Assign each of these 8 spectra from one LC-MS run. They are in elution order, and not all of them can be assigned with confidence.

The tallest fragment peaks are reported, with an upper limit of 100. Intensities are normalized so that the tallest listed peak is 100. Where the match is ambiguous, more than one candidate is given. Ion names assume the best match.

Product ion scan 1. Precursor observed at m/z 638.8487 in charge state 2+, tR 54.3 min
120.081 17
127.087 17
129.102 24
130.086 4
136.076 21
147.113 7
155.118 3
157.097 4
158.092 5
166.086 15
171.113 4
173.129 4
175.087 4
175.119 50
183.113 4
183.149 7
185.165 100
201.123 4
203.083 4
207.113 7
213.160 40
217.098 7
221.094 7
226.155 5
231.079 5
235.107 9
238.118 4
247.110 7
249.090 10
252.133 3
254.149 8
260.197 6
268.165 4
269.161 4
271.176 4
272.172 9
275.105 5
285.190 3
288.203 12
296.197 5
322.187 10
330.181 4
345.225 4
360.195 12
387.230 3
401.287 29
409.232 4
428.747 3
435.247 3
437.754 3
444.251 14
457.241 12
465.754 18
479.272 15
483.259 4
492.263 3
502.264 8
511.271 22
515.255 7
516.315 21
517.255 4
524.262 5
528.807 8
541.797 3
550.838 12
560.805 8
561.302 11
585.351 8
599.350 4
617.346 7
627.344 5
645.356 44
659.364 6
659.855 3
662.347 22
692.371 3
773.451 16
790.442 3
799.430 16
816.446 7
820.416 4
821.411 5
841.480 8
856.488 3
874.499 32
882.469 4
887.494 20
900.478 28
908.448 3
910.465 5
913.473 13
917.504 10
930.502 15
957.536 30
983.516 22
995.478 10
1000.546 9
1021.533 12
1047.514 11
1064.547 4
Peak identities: none
Assignment: unassigned
Measured neutral mass: 1275.683 Da

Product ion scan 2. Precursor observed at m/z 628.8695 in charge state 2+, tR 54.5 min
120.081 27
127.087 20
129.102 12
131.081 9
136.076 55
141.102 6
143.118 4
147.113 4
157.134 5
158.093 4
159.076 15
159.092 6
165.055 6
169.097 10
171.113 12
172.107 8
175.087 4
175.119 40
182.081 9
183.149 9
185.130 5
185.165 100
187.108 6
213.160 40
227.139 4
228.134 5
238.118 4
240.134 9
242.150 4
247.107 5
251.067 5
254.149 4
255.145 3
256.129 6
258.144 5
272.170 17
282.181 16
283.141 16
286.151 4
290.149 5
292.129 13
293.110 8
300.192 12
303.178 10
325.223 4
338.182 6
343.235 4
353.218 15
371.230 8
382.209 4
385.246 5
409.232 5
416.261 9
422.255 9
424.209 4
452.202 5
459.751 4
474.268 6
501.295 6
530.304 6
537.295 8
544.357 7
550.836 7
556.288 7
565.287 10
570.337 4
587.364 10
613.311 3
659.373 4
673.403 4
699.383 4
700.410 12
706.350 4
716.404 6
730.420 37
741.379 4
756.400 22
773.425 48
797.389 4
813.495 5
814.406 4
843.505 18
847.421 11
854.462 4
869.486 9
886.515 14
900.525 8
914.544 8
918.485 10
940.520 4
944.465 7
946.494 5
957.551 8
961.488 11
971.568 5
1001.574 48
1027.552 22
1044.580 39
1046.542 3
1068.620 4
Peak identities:
  175.119 y1
  303.178 y2
  416.261 y3
  587.364 y4
  716.404 y5
  773.425 y6
  886.515 y7
  957.551 y8
  1044.580 y9
  213.160 b2
  300.192 b3
  371.230 b4
  158.093 y1-NH3
  286.151 y2-NH3
  570.337 y4-NH3
  699.383 y5-NH3
  756.400 y6-NH3
  869.486 y7-NH3
  940.520 y8-NH3
  1027.552 y9-NH3
  282.181 b3-H2O
  353.218 b4-H2O
  185.165 a2
  343.235 a4
  131.081 int. SA-CO
  143.118 int. LG-CO
  157.134 int. AL-CO
  159.076 int. SA
  169.097 int. VS-H2O
  171.113 int. LG
  185.130 int. AL
  187.108 int. VS
  240.134 int. VSA-H2O
  242.150 int. LQ
  258.144 int. VSA
Assignment: LVSALGEK(+43.01)LQR, fairly confident
PTMs: carbamylation on K8
Error: -0.3 ppm
Intensity explained: 48%
Measured neutral mass: 1255.724 Da

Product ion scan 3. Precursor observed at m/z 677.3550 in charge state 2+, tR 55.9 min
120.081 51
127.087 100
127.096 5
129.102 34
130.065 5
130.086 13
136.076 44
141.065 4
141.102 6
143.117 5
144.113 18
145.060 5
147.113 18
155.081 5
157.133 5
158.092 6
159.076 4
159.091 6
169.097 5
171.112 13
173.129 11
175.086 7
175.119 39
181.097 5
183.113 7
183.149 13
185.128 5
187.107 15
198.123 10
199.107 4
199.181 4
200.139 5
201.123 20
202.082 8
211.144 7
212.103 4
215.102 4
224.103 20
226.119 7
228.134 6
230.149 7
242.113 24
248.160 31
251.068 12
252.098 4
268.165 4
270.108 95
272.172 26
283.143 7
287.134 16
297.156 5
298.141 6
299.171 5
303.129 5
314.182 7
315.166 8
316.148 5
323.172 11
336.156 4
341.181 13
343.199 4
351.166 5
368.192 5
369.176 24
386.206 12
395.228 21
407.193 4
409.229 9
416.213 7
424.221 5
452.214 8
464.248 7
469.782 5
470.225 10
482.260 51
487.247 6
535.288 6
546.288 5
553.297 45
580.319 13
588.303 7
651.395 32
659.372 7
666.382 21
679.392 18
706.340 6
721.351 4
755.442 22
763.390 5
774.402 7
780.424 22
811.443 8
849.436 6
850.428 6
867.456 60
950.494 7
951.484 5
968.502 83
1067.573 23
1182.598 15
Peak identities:
  147.113 y1
  248.160 y2
  395.228 y3
  482.260 y4
  553.297 y5
  666.382 y6
  780.424 y7
  867.456 y8
  968.502 y9
  1067.573 y10
  1182.598 y11
  287.134 b2
  386.206 b3
  487.247 b4
  129.102 y1-H2O
  130.086 y1-NH3
  230.149 y2-H2O
  464.248 y4-H2O
  535.288 y5-H2O
  850.428 y8-NH3
  950.494 y9-H2O
  951.484 y9-NH3
  270.108 b2-NH3
  368.192 b3-H2O
  369.176 b3-NH3
  470.225 b4-NH3
  336.156 b6-NH3++
  144.113 a1
  141.065 int. AS-H2O
  157.133 int. LA-CO
  159.076 int. AS
  173.129 int. VT-CO
  183.113 int. VT-H2O
  185.128 int. LA
  187.107 int. DV-CO
  200.139 int. NL-CO
  201.123 int. VT
  202.082 int. SN
  215.102 int. DV
  228.134 int. NL
  297.156 int. SNL-H2O
  298.141 int. DVT-H2O
  299.171 int. NLA
  303.129 int. TSN
  315.166 int. SNL
  316.148 int. DVT
  407.193 int. ASFT
  416.213 int. TSNL
  120.081 imm F
Assignment: K(+43.01)DVTSNLASFTK, leaning; (+43.01)-KDVTSNLASFTK, doubtful
The doubt is over which residue is modified.
Measured neutral mass: 1352.695 Da

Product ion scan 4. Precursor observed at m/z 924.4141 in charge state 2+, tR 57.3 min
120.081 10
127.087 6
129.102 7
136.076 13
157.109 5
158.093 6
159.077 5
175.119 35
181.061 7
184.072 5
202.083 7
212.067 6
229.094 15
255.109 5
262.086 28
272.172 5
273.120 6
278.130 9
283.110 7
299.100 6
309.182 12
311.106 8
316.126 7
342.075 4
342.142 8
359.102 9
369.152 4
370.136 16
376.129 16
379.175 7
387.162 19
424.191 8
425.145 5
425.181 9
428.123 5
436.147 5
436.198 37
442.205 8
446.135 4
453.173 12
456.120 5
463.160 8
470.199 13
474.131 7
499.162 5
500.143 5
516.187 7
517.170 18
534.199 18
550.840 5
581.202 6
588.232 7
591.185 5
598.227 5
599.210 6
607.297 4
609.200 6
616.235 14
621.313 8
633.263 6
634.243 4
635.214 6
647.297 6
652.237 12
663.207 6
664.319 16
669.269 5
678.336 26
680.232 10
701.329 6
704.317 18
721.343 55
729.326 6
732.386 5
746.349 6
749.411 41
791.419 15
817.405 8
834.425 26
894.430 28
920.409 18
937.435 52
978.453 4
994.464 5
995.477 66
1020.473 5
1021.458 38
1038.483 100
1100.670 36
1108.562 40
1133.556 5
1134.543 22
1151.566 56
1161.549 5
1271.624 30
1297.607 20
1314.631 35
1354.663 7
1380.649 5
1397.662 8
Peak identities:
  175.119 y1
  278.130 y2
  379.175 y3
  436.198 y4
  607.297 y5
  664.319 y6
  721.343 y7
  834.425 y8
  937.435 y9
  1038.483 y10
  1151.566 y11
  1314.631 y12
  159.077 b2
  273.120 b3
  387.162 b4
  534.199 b5
  157.109 y1-H2O
  158.093 y1-NH3
  647.297 y6-NH3
  704.317 y7-NH3
  817.405 y8-NH3
  920.409 y9-NH3
  1020.473 y10-H2O
  1021.458 y10-NH3
  1133.556 y11-H2O
  1134.543 y11-NH3
  1297.607 y12-NH3
  1397.662 y13-CH4SO
  255.109 b3-H2O
  369.152 b4-H2O
  370.136 b4-NH3
  470.199 b5-CH4SO
  516.187 b5-H2O
  517.170 b5-NH3
  633.263 b6-CH4SO
  680.232 b6-NH3
  746.349 b7-CH4SO
  184.072 int. SN-H2O
  202.083 int. SN
  229.094 int. NN
  262.086 int. NM[+15.9949]
  283.110 int. M[+15.9949]Y-CO
  311.106 int. M[+15.9949]Y
  316.126 int. SNN
  376.129 int. NNM[+15.9949]
  424.191 int. M[+15.9949]YL
  463.160 int. SNNM[+15.9949]
  136.076 imm Y
Assignment: ASNNM[+15.9949]YLTCLGGK[+43.0058]GTCR, tentative
Measured neutral mass: 1846.814 Da

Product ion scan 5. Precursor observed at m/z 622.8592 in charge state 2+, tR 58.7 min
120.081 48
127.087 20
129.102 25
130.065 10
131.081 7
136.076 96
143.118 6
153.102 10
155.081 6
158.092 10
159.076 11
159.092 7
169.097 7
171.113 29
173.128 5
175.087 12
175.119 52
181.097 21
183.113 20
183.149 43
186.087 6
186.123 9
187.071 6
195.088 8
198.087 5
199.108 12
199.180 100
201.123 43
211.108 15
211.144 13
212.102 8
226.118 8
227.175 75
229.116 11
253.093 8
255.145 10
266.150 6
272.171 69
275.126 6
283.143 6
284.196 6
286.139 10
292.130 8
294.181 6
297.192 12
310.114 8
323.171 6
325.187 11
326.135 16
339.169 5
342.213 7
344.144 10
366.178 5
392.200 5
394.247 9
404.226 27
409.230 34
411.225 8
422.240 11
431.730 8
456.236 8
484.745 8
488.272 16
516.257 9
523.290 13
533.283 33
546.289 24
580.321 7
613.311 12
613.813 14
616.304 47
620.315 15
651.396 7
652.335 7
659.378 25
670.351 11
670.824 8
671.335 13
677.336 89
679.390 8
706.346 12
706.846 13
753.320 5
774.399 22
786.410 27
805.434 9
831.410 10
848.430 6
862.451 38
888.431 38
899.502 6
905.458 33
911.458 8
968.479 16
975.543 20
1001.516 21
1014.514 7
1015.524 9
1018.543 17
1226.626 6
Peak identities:
  175.119 y1
  533.283 y4
  620.315 y5
  677.336 y6
  339.169 y6++
  848.430 y7
  905.458 y8
  1018.543 y9
  227.175 b2
  158.092 y1-NH3
  516.257 y4-NH3
  831.410 y7-NH3
  888.431 y8-NH3
  1001.516 y9-NH3
  199.180 a2
  284.196 int. LLG
  342.213 int. LGK(+43.01)
  120.081 imm F
Assignment: LLLGK(+43.01)GSPNFR, fairly confident
PTMs: carbamylation on K5
Error: +0.1 ppm
Intensity explained: 32%
Measured neutral mass: 1243.704 Da

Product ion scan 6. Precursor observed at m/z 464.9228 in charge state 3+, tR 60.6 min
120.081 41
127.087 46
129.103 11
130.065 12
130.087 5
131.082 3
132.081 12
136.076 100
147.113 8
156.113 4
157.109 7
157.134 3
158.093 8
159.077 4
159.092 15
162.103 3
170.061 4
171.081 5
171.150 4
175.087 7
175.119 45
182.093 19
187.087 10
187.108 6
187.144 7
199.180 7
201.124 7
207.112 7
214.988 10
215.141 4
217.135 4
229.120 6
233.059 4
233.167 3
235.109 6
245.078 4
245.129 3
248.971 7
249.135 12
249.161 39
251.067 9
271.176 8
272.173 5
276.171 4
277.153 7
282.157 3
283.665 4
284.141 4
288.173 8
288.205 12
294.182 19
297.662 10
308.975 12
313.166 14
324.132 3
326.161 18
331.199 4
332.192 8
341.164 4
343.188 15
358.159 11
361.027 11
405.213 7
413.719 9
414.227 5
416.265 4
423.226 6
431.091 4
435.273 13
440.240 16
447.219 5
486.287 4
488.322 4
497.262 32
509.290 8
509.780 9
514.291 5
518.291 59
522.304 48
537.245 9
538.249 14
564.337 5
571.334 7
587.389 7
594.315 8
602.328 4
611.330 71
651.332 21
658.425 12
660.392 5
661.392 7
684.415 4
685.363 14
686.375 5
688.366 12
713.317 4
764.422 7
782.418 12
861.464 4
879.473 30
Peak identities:
  175.119 y1
  288.205 y2
  435.273 y3
  522.304 y4
  685.363 y5
  343.188 y5++
  782.418 y6
  879.473 y7
  440.240 y7++
  518.291 y8++
  514.291 b3
  157.109 y1-H2O
  158.093 y1-NH3
  271.176 y2-NH3
  861.464 y7-H2O
  509.290 y8-H2O++
  509.780 y8-NH3++
  602.328 y9-H2O++
  341.164 b2-NH3
  497.262 b3-NH3
  249.135 b3-NH3++
  594.315 b4-NH3
  297.662 b4-NH3++
  207.112 int. SF-CO
  235.109 int. SF
  120.081 imm F
  136.076 imm Y
  159.092 imm W
Assignment: K(+43.01)WRPPYSFLR, fairly confident
PTMs: carbamylation on K1
Error: +0.2 ppm
Intensity explained: 46%
Measured neutral mass: 1391.747 Da

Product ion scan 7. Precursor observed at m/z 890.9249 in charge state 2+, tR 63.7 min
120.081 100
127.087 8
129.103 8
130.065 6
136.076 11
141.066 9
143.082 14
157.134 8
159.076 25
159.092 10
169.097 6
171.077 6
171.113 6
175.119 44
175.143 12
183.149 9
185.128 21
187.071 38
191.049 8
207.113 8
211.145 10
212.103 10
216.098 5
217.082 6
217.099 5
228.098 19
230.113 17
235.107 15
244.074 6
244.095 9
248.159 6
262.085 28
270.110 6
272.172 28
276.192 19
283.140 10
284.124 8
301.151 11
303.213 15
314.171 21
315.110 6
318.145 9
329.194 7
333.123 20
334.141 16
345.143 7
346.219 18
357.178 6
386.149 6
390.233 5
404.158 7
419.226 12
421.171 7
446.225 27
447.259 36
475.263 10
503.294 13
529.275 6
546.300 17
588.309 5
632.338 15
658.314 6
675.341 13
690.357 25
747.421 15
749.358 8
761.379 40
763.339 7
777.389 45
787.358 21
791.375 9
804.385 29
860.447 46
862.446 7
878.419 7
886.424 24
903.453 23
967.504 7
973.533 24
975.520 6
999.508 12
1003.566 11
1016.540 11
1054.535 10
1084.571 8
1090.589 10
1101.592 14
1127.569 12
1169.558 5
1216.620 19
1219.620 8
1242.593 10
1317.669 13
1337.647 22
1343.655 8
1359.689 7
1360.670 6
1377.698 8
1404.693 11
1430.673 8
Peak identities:
  175.119 y1
  346.219 y2
  475.263 y3
  546.300 y4
  675.341 y5
  804.385 y6
  903.453 y7
  1016.540 y8
  1360.670 y11
  187.071 b2
  334.141 b3
  421.171 b4
  329.194 y2-NH3
  529.275 y4-NH3
  658.314 y5-NH3
  787.358 y6-NH3
  886.424 y7-NH3
  999.508 y8-NH3
  1127.569 y9-NH3
  1242.593 y10-NH3
  1343.655 y11-NH3
  1430.673 y12-NH3
  159.076 a2
  345.143 int. TDQ
  357.178 int. DQL
  120.081 imm F
Assignment: GEFSTDQLVEEAEK(+43.01)R, fairly confident
PTMs: carbamylation on K14
Error: +4.3 ppm
Intensity explained: 33%
Measured neutral mass: 1779.835 Da

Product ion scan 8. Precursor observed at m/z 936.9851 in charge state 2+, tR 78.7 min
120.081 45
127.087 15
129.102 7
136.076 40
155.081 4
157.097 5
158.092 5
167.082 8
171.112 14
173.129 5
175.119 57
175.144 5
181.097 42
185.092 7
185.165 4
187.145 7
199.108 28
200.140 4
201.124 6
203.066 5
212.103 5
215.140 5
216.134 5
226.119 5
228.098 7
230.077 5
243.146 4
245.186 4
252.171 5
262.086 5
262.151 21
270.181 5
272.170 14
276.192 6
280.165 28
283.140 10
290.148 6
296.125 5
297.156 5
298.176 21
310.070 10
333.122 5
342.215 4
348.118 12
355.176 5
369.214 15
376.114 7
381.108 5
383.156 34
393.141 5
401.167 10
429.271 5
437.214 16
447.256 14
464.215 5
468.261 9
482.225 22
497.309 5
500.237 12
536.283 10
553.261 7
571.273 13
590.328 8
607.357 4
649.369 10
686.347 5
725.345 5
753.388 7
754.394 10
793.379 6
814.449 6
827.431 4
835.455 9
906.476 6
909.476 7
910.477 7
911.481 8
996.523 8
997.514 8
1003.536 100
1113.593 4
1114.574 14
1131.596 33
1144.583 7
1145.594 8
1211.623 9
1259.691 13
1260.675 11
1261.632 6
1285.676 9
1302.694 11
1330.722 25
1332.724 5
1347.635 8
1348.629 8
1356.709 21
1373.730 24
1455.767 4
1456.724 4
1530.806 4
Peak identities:
  175.119 y1
  290.148 y2
  437.214 y3
  536.283 y4
  649.369 y5
  835.455 y6
  906.476 y7
  1003.536 y8
  1131.596 y9
  1302.694 y10
  1373.730 y11
  203.066 b2
  401.167 b4
  500.237 b5
  571.273 b6
  158.092 y1-NH3
  1113.593 y9-H2O
  1114.574 y9-NH3
  1285.676 y10-NH3
  1356.709 y11-NH3
  1455.767 y12-NH3
  383.156 b4-H2O
  482.225 b5-H2O
  553.261 b6-H2O
  725.345 b7-NH3
  171.112 int. VA
  173.129 int. TV-CO
  181.097 int. PT-H2O
  199.108 int. PT
  201.124 int. TV
  226.119 int. QP
  243.146 int. AK(+43.01)
  280.165 int. PTV-H2O
  297.156 int. QPA
  298.176 int. PTV
  342.215 int. VAK(+43.01)
  355.176 int. PAW
  369.214 int. PTVA
  468.261 int. PAWL
  120.081 imm F
Assignment: SDPTVAK(+43.01)QPAWLVFDR, fairly confident
PTMs: carbamylation on K7
Error: +1.4 ppm
Intensity explained: 59%
Measured neutral mass: 1871.956 Da

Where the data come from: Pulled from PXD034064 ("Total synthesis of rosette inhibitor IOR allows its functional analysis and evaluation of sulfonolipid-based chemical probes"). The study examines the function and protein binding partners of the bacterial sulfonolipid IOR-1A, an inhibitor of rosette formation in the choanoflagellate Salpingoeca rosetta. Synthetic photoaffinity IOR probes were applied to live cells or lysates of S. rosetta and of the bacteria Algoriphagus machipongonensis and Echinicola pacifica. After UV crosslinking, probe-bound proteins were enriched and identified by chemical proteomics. Protease: trypsin.